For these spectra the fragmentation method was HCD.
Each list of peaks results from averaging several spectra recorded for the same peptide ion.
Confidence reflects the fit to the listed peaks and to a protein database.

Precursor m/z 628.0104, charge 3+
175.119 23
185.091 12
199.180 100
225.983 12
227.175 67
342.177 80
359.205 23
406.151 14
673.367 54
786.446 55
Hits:
1) LLIYDTSK[+162.0528]LASGVPSR: good
PTMs: a hexose on K8
Elemental formula: C83H140N20O29
Matched intensity: 94%
Bonds covered: 5 of 15
Residues whose order the peaks leave open: I3-K8, A10-V13, P14-S15
Interpreted peaks: {"y(1)": 175.119, "internal PS": 185.091, "a(2)": 199.180, "b(2)": 227.175, "y(3)-NH3": 342.177, "y(3)": 359.205, "y(7)": 673.367, "y(8)": 786.446}